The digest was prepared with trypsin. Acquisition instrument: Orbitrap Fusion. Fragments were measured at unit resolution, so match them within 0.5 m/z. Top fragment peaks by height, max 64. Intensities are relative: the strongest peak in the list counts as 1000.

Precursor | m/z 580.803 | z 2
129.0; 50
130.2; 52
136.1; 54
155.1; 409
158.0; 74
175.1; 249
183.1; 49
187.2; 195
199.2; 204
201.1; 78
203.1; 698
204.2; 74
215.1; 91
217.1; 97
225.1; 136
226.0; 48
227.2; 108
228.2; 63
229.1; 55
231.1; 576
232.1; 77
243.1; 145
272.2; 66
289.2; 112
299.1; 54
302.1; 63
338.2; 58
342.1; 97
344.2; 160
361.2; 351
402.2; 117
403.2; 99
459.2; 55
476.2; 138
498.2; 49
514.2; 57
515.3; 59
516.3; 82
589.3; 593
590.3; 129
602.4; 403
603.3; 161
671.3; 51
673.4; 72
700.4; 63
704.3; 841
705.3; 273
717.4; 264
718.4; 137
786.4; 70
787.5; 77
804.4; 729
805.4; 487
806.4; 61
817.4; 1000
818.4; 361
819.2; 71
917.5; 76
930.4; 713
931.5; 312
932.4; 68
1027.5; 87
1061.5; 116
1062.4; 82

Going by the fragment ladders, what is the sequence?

At charge 2+, a precursor m/z of 580.803 gives a neutral mass of 1159.591 Da.

y ladder (C-terminus first), start = water + proton (19.018):
y1 175.1: +156.1 = R
y? 361.2: +186.1 = possibly W, or A + D, or E + G, or S + V (order not shown)
y? 476.2: +115.0 = D
y? 589.3: +113.1 = L/I
y? 704.3: +115.0 = D
y? 817.4: +113.1 = L/I
y? 930.4: +113.0 = L/I
y? 1061.5: +131.1 = M
From the final y ion to the full peptide (MH+): 99.1 = V

b series read N-terminus first; origin at a proton (1.007):
b2 231.1: +230.1 = possibly D + D, or E + T, or M + V (order not shown)
b3 344.2: +113.1 = L/I

Reading, N- to C-terminus: VMLLDLD[gap 186.1]R (unresolved stretches are given as masses). Leu and Ile weigh the same, so both are written L.

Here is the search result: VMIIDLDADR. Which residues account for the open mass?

186.1: AD, 186.064 by calculation
The peptide's calculated mass is 1159.591 Da.

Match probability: 99%
Ions assigned:
175.1,y1
361.2,y3
476.2,y4
589.3,y5
704.3,y6
817.4,y7
930.4,y8
1061.5,y9
231.1,b2
344.2,b3
158.0,y1-NH3
272.2,y2-H2O
459.2,y4-NH3
203.1,a2
590.3,y5 13C
705.3,y6 13C
818.4,y7 13C
931.5,y8 13C
1062.4,y9 13C